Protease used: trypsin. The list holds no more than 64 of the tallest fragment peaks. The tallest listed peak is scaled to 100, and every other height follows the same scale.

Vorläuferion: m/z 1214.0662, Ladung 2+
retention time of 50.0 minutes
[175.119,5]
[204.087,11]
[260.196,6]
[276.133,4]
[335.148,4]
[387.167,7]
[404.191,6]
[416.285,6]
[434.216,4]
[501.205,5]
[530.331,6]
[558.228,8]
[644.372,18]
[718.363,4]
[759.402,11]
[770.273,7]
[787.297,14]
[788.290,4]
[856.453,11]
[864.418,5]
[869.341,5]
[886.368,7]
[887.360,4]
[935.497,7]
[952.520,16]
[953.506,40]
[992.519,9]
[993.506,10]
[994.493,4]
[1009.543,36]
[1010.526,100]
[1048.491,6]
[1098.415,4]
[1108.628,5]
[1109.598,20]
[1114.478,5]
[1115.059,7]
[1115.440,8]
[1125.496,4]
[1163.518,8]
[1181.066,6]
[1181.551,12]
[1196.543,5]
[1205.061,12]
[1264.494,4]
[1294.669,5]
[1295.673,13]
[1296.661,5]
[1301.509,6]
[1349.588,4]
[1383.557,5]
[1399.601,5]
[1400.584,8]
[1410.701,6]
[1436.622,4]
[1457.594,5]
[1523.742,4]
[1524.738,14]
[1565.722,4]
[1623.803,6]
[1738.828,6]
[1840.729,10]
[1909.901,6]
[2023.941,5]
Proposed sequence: QFQNGNDVNDWVGPPN(deam)NNGVIK [95%]
Modifications: deamidation on N16
Chemical formula: C105H155N31O36
Theoretical neutral mass: 2426.1251 Da
Bonds covered: 17 of 21
Observed mass: 2426.118 Da
Peak labels: [(1010.526, "y10"), (953.506, "y9"), (1109.598, "y11"), (644.372, "y6"), (787.297, "b7-NH3"), (1524.738, "y14"), (1295.673, "y12"), (1205.061, "precursor-H2O^2"), (856.453, "y8"), (759.402, "y7"), (993.506, "y10-NH3"), (1115.440, "b10-NH3"), (558.228, "b5-NH3"), (1400.584, "b12-NH3"), (886.368, "b8-NH3"), (387.167, "b3-NH3"), (1410.701, "y13"), (1623.803, "y15"), (530.331, "y5"), (1738.828, "y16"), (1301.509, "b11-NH3"), (416.285, "y4"), (404.191, "b3"), (260.196, "y2"), (1909.901, "y18"), (1399.601, "b12-H2O"), (1457.594, "b13-NH3"), (2023.941, "y19"), (501.205, "b4-NH3"), (276.133, "b2")]